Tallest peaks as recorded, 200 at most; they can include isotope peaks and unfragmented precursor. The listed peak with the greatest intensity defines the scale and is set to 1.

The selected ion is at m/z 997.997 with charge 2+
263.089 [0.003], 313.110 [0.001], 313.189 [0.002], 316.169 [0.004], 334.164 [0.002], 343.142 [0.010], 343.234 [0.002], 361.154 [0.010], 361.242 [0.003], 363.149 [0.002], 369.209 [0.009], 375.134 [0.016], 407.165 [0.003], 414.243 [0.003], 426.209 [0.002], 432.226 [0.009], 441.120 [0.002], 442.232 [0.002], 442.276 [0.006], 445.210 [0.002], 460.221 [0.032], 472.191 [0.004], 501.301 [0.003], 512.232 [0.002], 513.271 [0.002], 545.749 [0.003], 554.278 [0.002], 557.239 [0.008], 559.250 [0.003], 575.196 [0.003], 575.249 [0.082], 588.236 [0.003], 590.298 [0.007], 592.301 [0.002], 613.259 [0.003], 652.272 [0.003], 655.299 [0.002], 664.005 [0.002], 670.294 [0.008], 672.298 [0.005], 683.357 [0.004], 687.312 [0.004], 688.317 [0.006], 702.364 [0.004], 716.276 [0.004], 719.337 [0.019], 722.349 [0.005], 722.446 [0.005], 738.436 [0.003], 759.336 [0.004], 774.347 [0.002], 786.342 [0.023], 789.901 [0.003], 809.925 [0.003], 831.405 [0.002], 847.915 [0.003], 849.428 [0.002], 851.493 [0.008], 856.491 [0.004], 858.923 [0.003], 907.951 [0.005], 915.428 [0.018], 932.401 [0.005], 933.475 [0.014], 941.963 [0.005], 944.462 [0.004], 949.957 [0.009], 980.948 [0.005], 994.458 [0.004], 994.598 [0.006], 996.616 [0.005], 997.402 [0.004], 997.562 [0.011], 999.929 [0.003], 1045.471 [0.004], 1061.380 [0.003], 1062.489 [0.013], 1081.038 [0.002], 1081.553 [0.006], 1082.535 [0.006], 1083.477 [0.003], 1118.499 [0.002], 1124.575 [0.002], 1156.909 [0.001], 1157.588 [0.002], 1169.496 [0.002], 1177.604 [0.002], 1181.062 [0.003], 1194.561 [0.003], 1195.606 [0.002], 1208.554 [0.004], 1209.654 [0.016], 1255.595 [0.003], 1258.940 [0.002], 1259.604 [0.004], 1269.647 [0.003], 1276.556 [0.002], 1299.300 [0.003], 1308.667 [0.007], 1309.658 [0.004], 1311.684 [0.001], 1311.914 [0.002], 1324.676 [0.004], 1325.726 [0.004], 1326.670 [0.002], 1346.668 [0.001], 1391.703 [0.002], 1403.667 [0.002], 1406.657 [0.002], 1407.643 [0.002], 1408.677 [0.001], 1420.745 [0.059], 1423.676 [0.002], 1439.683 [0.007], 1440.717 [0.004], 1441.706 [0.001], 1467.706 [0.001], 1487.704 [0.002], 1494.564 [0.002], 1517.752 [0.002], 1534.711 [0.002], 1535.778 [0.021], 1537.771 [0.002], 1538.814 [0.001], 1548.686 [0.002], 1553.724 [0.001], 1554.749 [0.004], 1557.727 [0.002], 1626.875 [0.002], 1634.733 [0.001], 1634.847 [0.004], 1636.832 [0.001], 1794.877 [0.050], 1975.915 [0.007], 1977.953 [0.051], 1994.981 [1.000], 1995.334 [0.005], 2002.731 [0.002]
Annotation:
y3: 361.242
y5: 722.446
y6: 851.493
y9: 1209.654
y11: 1420.745
y12: 1535.778
y13: 1634.847
y14: 1794.877
b3: 361.154
b4: 460.221
b5: 575.249
b6: 672.298
b7: 786.342
b12: 1487.704
b13: 1634.733
y3-H2O: 343.234
y11-NH3++: 702.364
y12-H2O: 1517.752
b3-H2O: 343.142
b5-H2O: 557.239
a4: 432.226
p: 1994.981
C[Carbamidomethyl]VD internal: 375.134
Call: VTC[Carbamidomethyl]VDPNPNFEK[hydroxyisobutyryl]FLTK 0.35

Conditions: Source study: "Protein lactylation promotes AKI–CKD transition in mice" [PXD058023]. Taxonomy: Mus musculus. Experimental condition: material: kidney. The proteins were cleaved with trypsin. The instrument in this experiment was timsTOF Pro. The peak lists were processed by MaxQuant, which moves fragments of known charge to their 1+ m/z.